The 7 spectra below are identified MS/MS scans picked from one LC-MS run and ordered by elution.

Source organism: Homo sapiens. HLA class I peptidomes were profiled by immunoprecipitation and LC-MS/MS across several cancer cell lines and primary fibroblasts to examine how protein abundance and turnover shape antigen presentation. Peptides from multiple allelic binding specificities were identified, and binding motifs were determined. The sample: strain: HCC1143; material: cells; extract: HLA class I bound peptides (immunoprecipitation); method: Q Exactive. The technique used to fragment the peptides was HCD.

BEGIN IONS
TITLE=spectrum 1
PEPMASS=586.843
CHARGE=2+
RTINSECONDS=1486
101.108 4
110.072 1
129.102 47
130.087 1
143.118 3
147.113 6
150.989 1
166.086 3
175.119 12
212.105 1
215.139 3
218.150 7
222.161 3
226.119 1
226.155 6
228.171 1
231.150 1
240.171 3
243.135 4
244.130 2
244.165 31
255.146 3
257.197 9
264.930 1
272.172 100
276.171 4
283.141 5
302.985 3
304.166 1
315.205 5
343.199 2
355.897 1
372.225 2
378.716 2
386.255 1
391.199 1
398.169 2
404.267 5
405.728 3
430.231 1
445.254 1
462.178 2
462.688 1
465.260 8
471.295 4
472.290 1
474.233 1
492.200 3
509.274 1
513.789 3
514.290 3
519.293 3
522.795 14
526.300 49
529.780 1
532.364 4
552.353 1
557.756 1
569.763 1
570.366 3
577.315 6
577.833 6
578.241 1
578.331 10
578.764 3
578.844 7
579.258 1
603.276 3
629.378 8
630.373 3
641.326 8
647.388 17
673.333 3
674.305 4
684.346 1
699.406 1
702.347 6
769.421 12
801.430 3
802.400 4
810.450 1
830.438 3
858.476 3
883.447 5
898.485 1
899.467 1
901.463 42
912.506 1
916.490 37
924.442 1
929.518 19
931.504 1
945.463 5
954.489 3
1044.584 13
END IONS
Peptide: KKFKDPNAPK
Probability: 0.99
Other possibilities: n/a
Chemical formula: C54H89N15O14
Peaks accounted for: 147.113 [y1 +K], 244.165 [y2 +P], 315.205 [y3 +A], 526.300 [y5 +PN], 641.326 [y6 +D], 769.421 [y7 +K], 916.490 [y8 +F], 1044.584 [y9 +K], 522.795 [y9++], 257.197 [b2 +KK], 404.267 [b3 +F], 532.364 [b4 +K], 647.388 [b5 +D], 858.476 [b7 +PN], 929.518 [b8 +A], 465.260 [b8++], 513.789 [b9++ +P], 129.102 [y1-H2O], 130.087 [y1-NH3], 226.155 [y2-H2O], 509.274 [y5-NH3], 898.485 [y8-H2O], 899.467 [y8-NH3], 514.290 [y9-NH3++], 240.171 [b2-NH3], 386.255 [b3-H2O], 629.378 [b5-H2O], 912.506 [b8-NH3], 101.108 [a1], 577.833 [prec-H2O++], 578.331 [prec-NH3++], 212.105 [internal PN], 244.130 [internal KD], 276.171 [internal KF], 283.141 [internal PNA], 391.199 [internal FKD], 398.169 [internal DPNA], 519.293 [internal KFKD]

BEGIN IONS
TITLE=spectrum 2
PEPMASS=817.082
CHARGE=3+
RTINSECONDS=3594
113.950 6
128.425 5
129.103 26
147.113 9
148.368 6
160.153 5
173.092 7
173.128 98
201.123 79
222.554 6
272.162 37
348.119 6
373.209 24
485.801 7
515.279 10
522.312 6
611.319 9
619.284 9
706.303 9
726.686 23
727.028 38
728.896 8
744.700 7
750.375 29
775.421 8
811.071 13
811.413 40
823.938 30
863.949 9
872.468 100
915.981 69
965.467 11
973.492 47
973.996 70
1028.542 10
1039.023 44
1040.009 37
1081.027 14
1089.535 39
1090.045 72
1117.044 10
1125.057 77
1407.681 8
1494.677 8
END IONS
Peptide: SLATMDSPPHQKQPQRGEVSQK
Probability: 0.90
Other possibilities: n/a
Chemical formula: C102H169N33O35S
Peaks accounted for: 147.113 [y1 +K], 1028.542 [y9], 775.421 [y13++], 823.938 [y14++ +P], 872.468 [y15++ +P], 915.981 [y16++ +S], 973.492 [y17++ +D], 1039.023 [y18++ +M], 1089.535 [y19++ +T], 1125.057 [y20++ +A], 750.375 [y20+++], 201.123 [b2 +SL], 272.162 [b3 +A], 373.209 [b4 +T], 619.284 [b6 +MD], 706.303 [b7 +S], 129.103 [y1-H2O], 173.092 [y3-NH3++], 863.949 [y15-NH3++], 1081.027 [y19-NH3++], 173.128 [a2], 811.071 [prec-H2O+++], 811.413 [prec-NH3+++], 973.996 [y17++ iso1], 1090.045 [y19++ iso1]

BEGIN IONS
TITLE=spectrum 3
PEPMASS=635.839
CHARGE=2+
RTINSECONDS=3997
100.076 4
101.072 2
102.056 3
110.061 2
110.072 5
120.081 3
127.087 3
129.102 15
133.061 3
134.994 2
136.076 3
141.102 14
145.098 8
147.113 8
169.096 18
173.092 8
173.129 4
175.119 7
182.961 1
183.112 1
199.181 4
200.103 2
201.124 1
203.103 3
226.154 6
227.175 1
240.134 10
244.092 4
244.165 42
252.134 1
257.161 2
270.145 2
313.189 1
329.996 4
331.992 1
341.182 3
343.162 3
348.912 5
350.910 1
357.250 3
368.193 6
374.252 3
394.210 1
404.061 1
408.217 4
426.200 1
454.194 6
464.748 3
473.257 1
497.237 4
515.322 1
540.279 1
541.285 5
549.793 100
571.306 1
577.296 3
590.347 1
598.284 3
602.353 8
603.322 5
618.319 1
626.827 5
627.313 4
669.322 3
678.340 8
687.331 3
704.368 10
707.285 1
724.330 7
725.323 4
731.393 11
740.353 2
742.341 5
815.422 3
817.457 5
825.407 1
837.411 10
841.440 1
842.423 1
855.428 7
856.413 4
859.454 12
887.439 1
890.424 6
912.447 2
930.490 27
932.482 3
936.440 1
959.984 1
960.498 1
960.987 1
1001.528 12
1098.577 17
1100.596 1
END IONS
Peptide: ATPAAQESGTIPK
Probability: 0.99
Other possibilities: n/a
Chemical formula: C54H91N15O20
Peaks accounted for: 147.113 [y1 +K], 244.165 [y2 +P], 357.250 [y3 +I], 515.322 [y5 +GT], 602.353 [y6 +S], 731.393 [y7 +E], 859.454 [y8 +Q], 930.490 [y9 +A], 1001.528 [y10 +A], 1098.577 [y11 +P], 549.793 [y11++], 173.092 [b2 +AT], 270.145 [b3 +P], 341.182 [b4 +A], 540.279 [b6 +AQ], 669.322 [b7 +E], 129.102 [y1-H2O], 226.154 [y2-H2O], 841.440 [y8-H2O], 842.423 [y8-NH3], 541.285 [y11-NH3++], 252.134 [b3-H2O], 394.210 [b5-H2O], 145.098 [a2], 313.189 [a4], 626.827 [prec-H2O++], 141.102 [internal PA-CO], 169.096 [internal PA], 200.103 [internal AQ], 240.134 [internal PAA], 368.193 [internal PAAQ], 497.237 [internal PAAQE], 101.072 [Imm-Q], 102.056 [Imm-E]

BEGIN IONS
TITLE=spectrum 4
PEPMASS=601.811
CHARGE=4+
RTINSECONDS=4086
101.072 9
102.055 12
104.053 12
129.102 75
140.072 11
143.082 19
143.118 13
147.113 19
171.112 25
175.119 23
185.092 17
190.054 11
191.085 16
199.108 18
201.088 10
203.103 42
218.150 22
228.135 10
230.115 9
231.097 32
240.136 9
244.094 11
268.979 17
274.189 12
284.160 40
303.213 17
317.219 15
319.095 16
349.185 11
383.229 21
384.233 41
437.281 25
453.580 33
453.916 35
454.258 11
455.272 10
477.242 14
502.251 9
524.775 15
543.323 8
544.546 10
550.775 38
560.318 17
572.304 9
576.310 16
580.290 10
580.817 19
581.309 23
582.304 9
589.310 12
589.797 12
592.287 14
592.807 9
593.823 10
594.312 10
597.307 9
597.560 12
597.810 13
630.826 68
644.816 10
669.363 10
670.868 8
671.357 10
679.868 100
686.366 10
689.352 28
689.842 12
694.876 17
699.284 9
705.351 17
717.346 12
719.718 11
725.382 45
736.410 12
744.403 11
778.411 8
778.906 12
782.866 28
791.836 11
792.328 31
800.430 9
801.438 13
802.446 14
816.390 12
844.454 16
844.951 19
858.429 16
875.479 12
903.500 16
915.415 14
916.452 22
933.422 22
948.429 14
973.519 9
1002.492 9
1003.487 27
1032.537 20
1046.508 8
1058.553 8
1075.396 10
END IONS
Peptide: TETQEKN(+0.98)TLPTKETIEQEKR
Probability: 0.90
Other possibilities: TETQ(+0.98)EKNTLPTKETIEQEKR (0.10)
Localization is not certain.
Chemical formula: C100H170N28O40
Peaks accounted for, assuming the first: 175.119 [y1 +R], 303.213 [y2 +K], 560.318 [y4 +QE], 689.352 [y5 +E], 802.446 [y6 +I], 903.500 [y7 +T], 1032.537 [y8 +E], 580.817 [y9++ +K], 679.868 [y11++ +PT], 453.580 [y11+++], 736.410 [y12++ +L], 844.454 [y14++ +N(+0.98)T], 725.382 [y18+++], 231.097 [b2 +TE], 717.346 [b6], 933.422 [b8 +N(+0.98)T], 1046.508 [b9 +L], 858.429 [b15++], 671.357 [y5-H2O], 572.304 [y9-NH3++], 670.868 [y11-H2O++], 778.411 [y13-NH3++], 915.415 [b8-H2O], 203.103 [a2], 597.307 [prec-H2O++++], 597.560 [prec-NH3++++], 101.072 [Imm-Q], 102.055 [Imm-E], 453.916 [y11+++ iso1], 597.810 [prec-NH3++++ iso1], 778.906 [y13-NH3++ iso1], 844.951 [y14++ iso1]

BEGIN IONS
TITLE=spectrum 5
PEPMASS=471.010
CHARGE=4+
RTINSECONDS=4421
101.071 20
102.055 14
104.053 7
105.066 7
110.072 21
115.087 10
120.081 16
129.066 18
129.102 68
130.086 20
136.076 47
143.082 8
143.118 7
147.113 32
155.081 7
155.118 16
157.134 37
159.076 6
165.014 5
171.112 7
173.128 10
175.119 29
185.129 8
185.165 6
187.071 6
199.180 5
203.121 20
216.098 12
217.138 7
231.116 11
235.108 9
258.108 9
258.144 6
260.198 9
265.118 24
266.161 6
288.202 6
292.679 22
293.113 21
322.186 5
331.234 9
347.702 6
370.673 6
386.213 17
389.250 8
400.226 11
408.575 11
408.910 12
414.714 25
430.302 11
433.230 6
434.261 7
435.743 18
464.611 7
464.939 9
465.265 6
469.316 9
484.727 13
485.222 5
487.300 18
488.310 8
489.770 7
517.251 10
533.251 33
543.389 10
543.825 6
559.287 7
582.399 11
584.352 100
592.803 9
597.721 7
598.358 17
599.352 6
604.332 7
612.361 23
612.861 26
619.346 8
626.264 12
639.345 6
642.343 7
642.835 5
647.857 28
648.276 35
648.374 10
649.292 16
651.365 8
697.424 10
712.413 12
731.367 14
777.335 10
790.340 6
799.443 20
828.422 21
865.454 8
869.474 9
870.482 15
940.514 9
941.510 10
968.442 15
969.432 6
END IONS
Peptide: AGELKVVN(+0.98)GAAASQPPSKR
Probability: 0.99
Other possibilities: n/a
Chemical formula: C80H137N25O27
Peaks accounted for: 175.119 [y1 +R], 487.300 [y4 +PSK], 584.352 [y5 +P], 292.679 [y5++], 712.413 [y6 +Q], 799.443 [y7 +S], 400.226 [y7++], 870.482 [y8 +A], 435.743 [y8++], 941.510 [y9 +A], 592.803 [y12++ +N(+0.98)GA], 642.343 [y13++ +V], 129.066 [b2 +AG], 258.108 [b3 +E], 598.358 [b6 +LKV], 697.424 [b7 +V], 869.474 [b9 +N(+0.98)G], 940.514 [b10 +A], 347.702 [y6-H2O++], 101.071 [a2], 102.055 [Imm-E]

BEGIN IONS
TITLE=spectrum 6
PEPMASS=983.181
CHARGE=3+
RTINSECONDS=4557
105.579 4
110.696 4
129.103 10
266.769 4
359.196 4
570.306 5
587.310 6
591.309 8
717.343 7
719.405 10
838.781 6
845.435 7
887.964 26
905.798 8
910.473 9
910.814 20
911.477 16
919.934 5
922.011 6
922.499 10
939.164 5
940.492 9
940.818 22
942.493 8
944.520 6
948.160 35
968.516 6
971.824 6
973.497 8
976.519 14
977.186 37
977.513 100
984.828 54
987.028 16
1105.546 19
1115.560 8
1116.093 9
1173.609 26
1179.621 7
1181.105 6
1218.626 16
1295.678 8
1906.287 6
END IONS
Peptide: KTETQEKNTLPTKETIEQEKRSEIS
Probability: 0.90
Other possibilities: n/a
Chemical formula: C123H211N35O48
Peaks accounted for: 591.309 [y5], 719.405 [y6 +K], 976.519 [y8 +QE], 1105.546 [y9 +E], 1218.626 [y10 +I], 887.964 [y15++], 944.520 [y16++ +L], 1116.093 [y19++ +KNT], 359.196 [b3 +KTE], 717.343 [b6 +TQE], 845.435 [b7 +K], 1173.609 [b10 +NTL], 587.310 [b10++], 922.011 [b16++], 977.186 [prec-H2O+++], 977.513 [prec-NH3+++]

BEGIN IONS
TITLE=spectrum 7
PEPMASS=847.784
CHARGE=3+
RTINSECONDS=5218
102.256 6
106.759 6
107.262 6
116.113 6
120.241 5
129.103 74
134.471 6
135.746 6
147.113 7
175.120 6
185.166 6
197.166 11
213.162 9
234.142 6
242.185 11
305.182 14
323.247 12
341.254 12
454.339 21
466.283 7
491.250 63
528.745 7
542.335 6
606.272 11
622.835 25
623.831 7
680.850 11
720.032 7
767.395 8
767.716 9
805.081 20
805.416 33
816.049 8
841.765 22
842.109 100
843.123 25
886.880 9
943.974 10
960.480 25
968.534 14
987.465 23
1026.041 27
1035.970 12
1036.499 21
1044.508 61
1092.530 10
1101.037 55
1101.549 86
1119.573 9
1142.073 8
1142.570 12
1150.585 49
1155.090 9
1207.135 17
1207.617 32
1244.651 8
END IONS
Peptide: KLVINSGNGAVEDRKPSGLN(+0.98)GEASK
Probability: 0.99
Other possibilities: n/a
Chemical formula: C106H181N33O39
Peaks accounted for: 147.113 [y1 +K], 234.142 [y2 +S], 305.182 [y3 +A], 491.250 [y5 +GE], 606.272 [y6 +N(+0.98)], 960.480 [y10], 1244.651 [y12 +RK], 622.835 [y12++], 943.974 [y19++], 987.465 [y20++ +S], 1044.508 [y21++ +N], 1101.037 [y22++ +I], 1150.585 [y23++ +V], 1207.135 [y24++ +L], 805.081 [y24+++], 242.185 [b2 +KL], 341.254 [b3 +V], 454.339 [b4 +I], 968.534 [b19++], 1026.041 [b20++ +N(+0.98)], 129.103 [y1-H2O], 1035.970 [y21-NH3++], 1092.530 [y22-NH3++], 1142.073 [y23-NH3++], 323.247 [b3-H2O], 841.765 [prec-H2O+++], 842.109 [prec-NH3+++], 185.166 [internal LV-CO], 213.162 [internal LV], 805.416 [y24+++ iso1], 1142.570 [y23-NH3++ iso1]